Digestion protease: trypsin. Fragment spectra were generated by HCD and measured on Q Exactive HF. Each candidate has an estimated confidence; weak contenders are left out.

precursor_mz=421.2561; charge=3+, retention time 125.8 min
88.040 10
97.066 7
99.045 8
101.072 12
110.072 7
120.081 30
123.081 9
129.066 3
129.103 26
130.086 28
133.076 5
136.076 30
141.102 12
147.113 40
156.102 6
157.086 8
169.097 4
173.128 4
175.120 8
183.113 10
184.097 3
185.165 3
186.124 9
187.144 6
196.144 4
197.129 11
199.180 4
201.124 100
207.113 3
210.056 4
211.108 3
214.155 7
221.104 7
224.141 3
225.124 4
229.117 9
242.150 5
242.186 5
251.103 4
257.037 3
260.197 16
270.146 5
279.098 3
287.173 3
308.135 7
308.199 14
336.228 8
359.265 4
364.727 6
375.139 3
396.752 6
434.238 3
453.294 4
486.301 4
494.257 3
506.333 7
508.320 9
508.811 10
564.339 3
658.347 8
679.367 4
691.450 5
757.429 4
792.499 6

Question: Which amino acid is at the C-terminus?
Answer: Residue: lysine (K).

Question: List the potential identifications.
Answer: DLQLTK[Carbamidomethyl]FVLK [0.90]

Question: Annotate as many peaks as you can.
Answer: {"a1": 88.040, "imm Q": 101.072, "imm F": 120.081, "y1-H2O": 129.103, "y1-NH3": 130.086, "y1": 147.113, "a2": 201.124, "b2-H2O": 211.108, "LQ-CO internal": 214.155, "b2": 229.117, "LQ internal": 242.150, "y2-H2O": 242.186, "y2": 260.197, "TK[Carbamidomethyl] internal": 287.173, "y3": 359.265, "y6 2+": 396.752, "TK[Carbamidomethyl]F internal": 434.238, "y7 2+": 453.294, "y4": 506.333, "y8-H2O 2+": 508.320, "y8-NH3 2+": 508.811, "y5": 691.450, "y6": 792.499}

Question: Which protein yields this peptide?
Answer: Large ribosomal subunit protein eL14 (rpl-14, Q9XVE9, Caenorhabditis elegans), residues 54 to 63.

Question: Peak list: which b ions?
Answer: b2.

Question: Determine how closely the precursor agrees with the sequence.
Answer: Calc. m/z 421.2553, error +1.8 ppm.

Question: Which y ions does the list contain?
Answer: y1, y2, y3, y4, y5, y6 and y7.